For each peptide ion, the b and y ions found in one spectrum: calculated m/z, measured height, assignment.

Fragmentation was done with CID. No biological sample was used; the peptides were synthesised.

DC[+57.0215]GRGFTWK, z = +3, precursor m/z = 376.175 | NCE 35
<pre>
147.11 (3) "y1"
167.10 (1) "y2++"
245.10 (9) "b4++"
276.06 (9) "b2"
291.16 (2) "y4++"
333.09 (7) "b3"
333.19 (7) "y2"
347.14 (4) "b6++"
397.67 (3) "b7++"
397.72 (3) "y6++"
426.23 (100) "y7++"
434.24 (10) "y3"
489.19 (3) "b4"
490.71 (4) "b8++"
506.25 (22) "y8++"
546.21 (1) "b5"
581.31 (1) "y4"
638.33 (2) "y5"
693.28 (1) "b6"
794.33 (1) "b7"
794.43 (1) "y6"
851.45 (1) "y7"
</pre>

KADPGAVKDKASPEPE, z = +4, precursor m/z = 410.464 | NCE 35
<pre>
148.06 (1) "y1"
158.09 (1) "b3++"
200.14 (1) "b2"
206.61 (1) "b4++"
235.12 (1) "b5++"
245.11 (6) "y2"
256.49 (1) "b8+++"
270.64 (1) "b6++"
315.17 (1) "b3"
320.18 (1) "b7++"
334.17 (1) "y9+++"
337.53 (1) "b10+++"
361.20 (1) "b11+++"
367.19 (1) "y10+++"
379.19 (3) "y7++"
390.22 (2) "b12+++"
390.87 (2) "y11+++"
409.88 (1) "y12+++"
422.57 (1) "b13+++"
436.70 (1) "y8++"
442.23 (2) "y13+++"
465.58 (100) "b14+++"
469.24 (1) "b5"
471.21 (23) "y4"
480.57 (2) "y14+++"
497.93 (42) "b15+++"
504.25 (2) "y15+++"
505.79 (1) "b10++"
540.28 (2) "b6"
541.30 (1) "b11++"
550.29 (1) "y10++"
558.24 (1) "y5"
584.82 (1) "b12++"
585.80 (1) "y11++"
614.31 (1) "y12++"
629.28 (1) "y6"
639.35 (1) "b7"
662.84 (1) "y13++"
697.87 (1) "b14++"
720.35 (1) "y14++"
757.37 (1) "y7"
767.44 (1) "b8"
872.40 (1) "y8"
</pre>

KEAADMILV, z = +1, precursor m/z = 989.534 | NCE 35
<pre>
329.18 (1) "b3"
344.25 (1) "y3"
400.22 (2) "b4"
475.29 (1) "y4"
515.25 (11) "b5"
590.32 (1) "y5"
646.29 (14) "b6"
661.36 (1) "y6"
732.40 (2) "y7"
759.37 (86) "b7"
861.44 (2) "y8"
872.45 (100) "b8"
</pre>

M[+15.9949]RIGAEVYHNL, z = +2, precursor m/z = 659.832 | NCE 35
<pre>
246.14 (3) "y2"
273.15 (1) "b5++"
304.14 (1) "b2"
323.17 (1) "y5++"
383.20 (10) "y3"
387.20 (3) "b7++"
387.69 (3) "y6++"
417.23 (4) "b3"
423.21 (2) "y7++"
474.25 (3) "b4"
508.26 (1) "y9++"
537.26 (40) "b9++"
545.29 (11) "b5"
546.27 (21) "y4"
586.31 (6) "y10++"
594.28 (100) "b10++"
645.34 (4) "y5"
674.33 (6) "b6"
773.40 (15) "b7"
774.38 (4) "y6"
845.42 (1) "y7"
902.44 (3) "y8"
936.46 (22) "b8"
1015.52 (2) "y9"
1073.52 (5) "b9"
1171.62 (1) "y10"
1187.56 (1) "b10"
</pre>

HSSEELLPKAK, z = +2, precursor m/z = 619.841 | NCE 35
<pre>
218.15 (9) "y2"
225.10 (24) "b2"
312.13 (3) "b3"
335.24 (1) "y6++"
342.15 (1) "b6++"
346.24 (5) "y3"
398.70 (5) "b7++"
399.76 (2) "y7++"
441.17 (10) "b4"
443.30 (76) "y4"
447.22 (6) "b8++"
464.28 (4) "y8++"
511.27 (9) "b9++"
546.79 (44) "b10++"
551.31 (23) "y10++"
556.38 (32) "y5"
570.22 (15) "b5"
669.47 (15) "y6"
683.30 (21) "b6"
796.38 (100) "b7"
798.51 (18) "y7"
893.44 (6) "b8"
927.55 (16) "y8"
1014.58 (74) "y9"
1021.53 (13) "b9"
1092.57 (10) "b10"
1101.61 (31) "y10"
</pre>

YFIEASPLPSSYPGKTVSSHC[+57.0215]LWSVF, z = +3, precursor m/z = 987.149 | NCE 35
<pre>
311.14 (48) "b2"
352.19 (13) "y3"
424.22 (35) "b3"
518.24 (3) "y8++"
538.27 (16) "y4"
553.27 (50) "b4"
561.76 (4) "y9++"
611.29 (6) "y10++"
624.30 (52) "b5"
651.35 (2) "y5"
661.81 (2) "y11++"
711.33 (86) "b6"
802.90 (60) "y14++"
808.39 (19) "b7"
811.38 (9) "y6"
819.41 (11) "b15++"
869.94 (37) "b16++"
884.43 (100) "y15++"
921.47 (59) "b8"
927.95 (21) "y16++"
948.44 (10) "y7"
962.99 (13) "b18++"
1006.50 (8) "b19++"
1018.52 (3) "b9"
1035.47 (10) "y8"
1075.03 (6) "b20++"
1105.56 (7) "b10"
1122.50 (46) "y9"
1155.05 (4) "b21++"
1192.59 (21) "b11"
1221.57 (10) "y10"
1322.62 (13) "y11"
1355.65 (23) "b12"
1398.69 (78) "y25++"
1450.71 (1) "y12"
1507.74 (2) "y13"
1509.73 (3) "b14"
1604.79 (9) "y14"
1637.82 (1) "b15"
1767.85 (1) "y15"
1854.88 (1) "y16"
</pre>

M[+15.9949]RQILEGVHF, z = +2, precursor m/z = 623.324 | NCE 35
<pre>
303.15 (40) "y2"
304.14 (5) "b2"
351.18 (1) "y6++"
394.21 (1) "b6++"
402.21 (2) "y3"
407.73 (1) "y7++"
422.72 (5) "b7++"
432.20 (1) "b3"
459.24 (17) "y4"
472.26 (4) "b8++"
540.78 (100) "b9++"
545.29 (5) "b4"
549.81 (23) "y9++"
588.28 (7) "y5"
658.37 (9) "b5"
701.36 (5) "y6"
787.41 (24) "b6"
814.45 (2) "y7"
844.43 (11) "b7"
942.50 (1) "y8"
943.50 (96) "b8"
1080.56 (2) "b9"
1098.61 (1) "y9"
</pre>

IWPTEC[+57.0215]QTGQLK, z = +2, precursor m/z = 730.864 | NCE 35
<pre>
260.20 (1) "y2"
300.17 (9) "b2"
388.26 (1) "y3"
397.22 (1) "b3"
417.71 (1) "y7++"
445.28 (1) "y4"
482.23 (1) "y8++"
498.27 (1) "b4"
546.32 (1) "y5"
581.28 (100) "y10++"
627.31 (1) "b5"
674.32 (6) "y11++"
674.38 (6) "y6"
787.34 (1) "b6"
834.41 (3) "y7"
915.40 (1) "b7"
963.46 (2) "y8"
1016.45 (1) "b8"
1064.50 (1) "y9"
1073.47 (1) "b9"
1161.56 (31) "y10"
1201.53 (1) "b10"
1314.61 (1) "b11"
1347.64 (1) "y11"
</pre>

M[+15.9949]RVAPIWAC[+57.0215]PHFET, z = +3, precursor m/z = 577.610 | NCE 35
<pre>
202.11 (1) "b3++"
237.63 (1) "b4++"
249.11 (1) "y2"
286.15 (9) "b5++"
304.14 (1) "b2"
342.70 (6) "b6++"
395.66 (10) "y6++"
396.18 (10) "y3"
403.21 (1) "b3"
431.18 (20) "y7++"
435.74 (74) "b7++"
471.25 (87) "b8++"
474.25 (9) "b4"
524.22 (36) "y8++"
533.24 (4) "y4"
551.27 (100) "b9++"
571.30 (5) "b5"
629.29 (4) "y10++"
630.29 (55) "y5"
664.81 (1) "y11++"
668.33 (3) "b11++"
684.39 (53) "b6"
714.34 (1) "y12++"
741.86 (2) "b12++"
790.32 (47) "y6"
792.39 (5) "y13++"
806.38 (81) "b13++"
861.36 (26) "y7"
870.47 (11) "b7"
941.50 (8) "b8"
1047.44 (9) "y8"
</pre>

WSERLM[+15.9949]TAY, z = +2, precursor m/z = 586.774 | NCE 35
<pre>
182.08 (10) "y1"
253.12 (8) "y2"
274.12 (3) "b2"
354.17 (7) "y3"
403.16 (4) "b3"
410.19 (6) "b6++"
450.22 (2) "y7++"
460.72 (13) "b7++"
493.73 (1) "y8++"
496.24 (100) "b8++"
501.20 (4) "y4"
559.26 (5) "b4"
614.29 (2) "y5"
672.35 (7) "b5"
770.39 (4) "y6"
819.38 (30) "b6"
899.43 (9) "y7"
920.43 (14) "b7"
986.46 (5) "y8"
991.47 (26) "b8"
</pre>

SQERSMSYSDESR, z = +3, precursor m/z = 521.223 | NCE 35
<pre>
175.12 (2) "y1"
216.10 (11) "b2"
251.12 (9) "b4++"
253.61 (1) "y4++"
262.15 (12) "y2"
294.64 (1) "b5++"
297.13 (7) "y5++"
345.14 (2) "b3"
360.16 (9) "b6++"
378.66 (31) "y6++"
391.19 (14) "y3"
403.68 (14) "b7++"
422.18 (18) "y7++"
485.21 (36) "b8++"
487.70 (1) "y8++"
501.24 (5) "b4"
506.22 (51) "y4"
528.72 (3) "b9++"
531.21 (1) "y9++"
586.24 (14) "b10++"
588.27 (5) "b5"
593.25 (95) "y5"
609.26 (5) "y10++"
650.76 (5) "b11++"
673.79 (100) "y11++"
694.28 (3) "b12++"
719.31 (16) "b6"
737.82 (3) "y12++"
756.32 (23) "y6"
806.35 (20) "b7"
843.35 (21) "y7"
969.41 (7) "b8"
974.39 (1) "y8"
1056.44 (1) "b9"
1061.42 (1) "y9"
1171.47 (1) "b10"
</pre>

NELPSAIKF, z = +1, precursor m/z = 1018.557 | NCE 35
<pre>
294.18 (4) "y2"
357.18 (11) "b3"
407.27 (3) "y3"
454.23 (5) "b4"
478.30 (4) "y4"
541.26 (2) "b5"
565.33 (4) "y5"
612.30 (24) "b6"
662.39 (100) "y6"
725.38 (53) "b7"
775.47 (63) "y7"
853.48 (7) "b8"
904.51 (4) "y8"
</pre>

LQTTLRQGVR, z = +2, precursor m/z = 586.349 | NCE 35
<pre>
175.12 (26) "y1"
242.15 (36) "b2"
274.19 (5) "y2"
308.19 (5) "y5++"
331.21 (18) "y3"
343.20 (13) "b3"
357.22 (4) "b6++"
364.73 (7) "y6++"
415.25 (17) "y7++"
421.25 (7) "b7++"
444.25 (5) "b4"
449.76 (9) "b8++"
459.27 (39) "y4"
465.78 (24) "y8++"
499.29 (8) "b9++"
529.81 (23) "y9++"
557.33 (10) "b5"
615.37 (6) "y5"
713.43 (36) "b6"
728.45 (4) "y6"
829.50 (7) "y7"
841.49 (11) "b7"
898.51 (15) "b8"
930.55 (13) "y8"
997.58 (100) "b9"
1058.61 (1) "y9"
</pre>